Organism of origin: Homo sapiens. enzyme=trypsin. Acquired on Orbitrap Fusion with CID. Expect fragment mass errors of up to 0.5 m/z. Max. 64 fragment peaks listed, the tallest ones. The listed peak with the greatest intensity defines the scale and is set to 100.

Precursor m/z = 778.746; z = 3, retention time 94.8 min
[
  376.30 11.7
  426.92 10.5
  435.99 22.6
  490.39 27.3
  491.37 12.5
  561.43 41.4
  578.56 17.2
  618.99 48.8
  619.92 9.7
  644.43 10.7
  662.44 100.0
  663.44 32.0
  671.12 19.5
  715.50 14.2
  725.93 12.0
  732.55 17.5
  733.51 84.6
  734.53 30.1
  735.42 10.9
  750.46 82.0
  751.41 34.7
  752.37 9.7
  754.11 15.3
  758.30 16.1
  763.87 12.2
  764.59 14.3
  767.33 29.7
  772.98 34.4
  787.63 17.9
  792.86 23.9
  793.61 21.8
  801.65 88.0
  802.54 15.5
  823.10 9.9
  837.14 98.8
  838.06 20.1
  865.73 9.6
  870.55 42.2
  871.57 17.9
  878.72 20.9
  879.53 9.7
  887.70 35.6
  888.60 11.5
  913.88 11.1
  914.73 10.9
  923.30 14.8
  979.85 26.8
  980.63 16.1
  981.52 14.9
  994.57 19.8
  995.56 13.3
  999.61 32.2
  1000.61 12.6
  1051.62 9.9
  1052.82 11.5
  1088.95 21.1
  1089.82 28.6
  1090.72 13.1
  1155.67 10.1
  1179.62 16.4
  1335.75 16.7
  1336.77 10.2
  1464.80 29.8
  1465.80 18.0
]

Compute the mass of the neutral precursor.
With 1.00728 as the proton mass, (m/z − 1.00728) × 3 = 2333.216 Da.

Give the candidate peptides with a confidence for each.
(tmt)-FTGSQPFGQGVEHATANK(tmt)
Probability correct: 99%

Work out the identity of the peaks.
y1 (376.30) | y6²⁺ (435.99) | y2 (490.39) | y3 (561.43) | y9²⁺ (578.56) | b10²⁺ (618.99) | y4-H2O (644.43) | y4 (662.44) | y4 13C (663.44) | y11²⁺ (671.12) | y5-H2O (715.50) | y5 (733.51) | y5 13C (734.53) | b5 (750.46) | b5 13C (751.41) | parent-H2O³⁺ (772.98) | b13²⁺ (801.65) | b14²⁺ (837.14) | y6 (870.55) | y6 13C (871.57) | b15-H2O²⁺ (878.72) | b15²⁺ (887.70) | b16²⁺ (923.30) | y17²⁺ or b17²⁺ (979.85) | b7 (994.57) | b7 13C (995.56) | y7 (999.61) | y7 13C (1000.61) | b8 (1051.62) | y9 (1155.67) | b9 (1179.62) | b11 (1335.75) | b11 13C (1336.77) | b12 (1464.80) | b12 13C (1465.80)

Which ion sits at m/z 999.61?
The peak at m/z 999.61 comes from y7, that is, the last 7 residues (EHATANK), charge 1+.

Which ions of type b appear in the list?
b5, b7, b8, b9, b10, b11, b12, b13, b14, b15 and b16.

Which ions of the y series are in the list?
y1, y2, y3, y4, y5, y6, y7, y9 and y11.